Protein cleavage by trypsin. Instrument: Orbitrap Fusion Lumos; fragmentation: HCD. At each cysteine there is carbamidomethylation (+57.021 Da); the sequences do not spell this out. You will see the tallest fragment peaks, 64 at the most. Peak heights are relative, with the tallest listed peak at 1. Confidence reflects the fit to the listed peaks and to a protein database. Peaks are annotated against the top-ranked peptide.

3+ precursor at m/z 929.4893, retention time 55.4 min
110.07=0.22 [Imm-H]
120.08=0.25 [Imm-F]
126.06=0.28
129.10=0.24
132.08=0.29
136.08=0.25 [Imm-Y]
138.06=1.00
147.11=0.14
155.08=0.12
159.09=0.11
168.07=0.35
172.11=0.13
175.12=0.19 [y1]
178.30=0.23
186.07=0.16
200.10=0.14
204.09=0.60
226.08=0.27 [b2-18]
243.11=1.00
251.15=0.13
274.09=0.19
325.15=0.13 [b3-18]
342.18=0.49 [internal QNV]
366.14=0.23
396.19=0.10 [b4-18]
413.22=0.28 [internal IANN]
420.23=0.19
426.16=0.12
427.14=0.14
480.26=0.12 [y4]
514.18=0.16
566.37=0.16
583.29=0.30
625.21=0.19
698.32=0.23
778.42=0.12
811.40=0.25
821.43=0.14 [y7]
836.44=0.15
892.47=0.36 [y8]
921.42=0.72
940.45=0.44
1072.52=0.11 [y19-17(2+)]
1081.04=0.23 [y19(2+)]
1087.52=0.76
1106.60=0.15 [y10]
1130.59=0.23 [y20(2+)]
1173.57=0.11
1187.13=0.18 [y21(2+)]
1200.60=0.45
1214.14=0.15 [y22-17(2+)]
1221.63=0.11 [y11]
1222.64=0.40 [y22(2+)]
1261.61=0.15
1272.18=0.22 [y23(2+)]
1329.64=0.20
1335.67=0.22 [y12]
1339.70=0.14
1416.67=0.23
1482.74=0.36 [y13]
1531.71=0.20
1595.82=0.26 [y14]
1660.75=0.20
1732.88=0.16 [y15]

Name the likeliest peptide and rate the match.
DQVALVSQNVHLFNDTIANNIAYAR (fairly confident, 90%)
Another precursor seems to contribute: QAEDSELFELDYCLK, 2+, precursor 930.42. Ions: 147.11 (y1), 200.10 (b2), 420.23 (y3), 583.29 (y4), 698.32 (y5), 811.40 (y6), 940.45 (y7), 1087.52 (y8), 1200.60 (y9), 1329.64 (y10), 1416.67 (y11), 1531.71 (y12), 1660.75 (y13)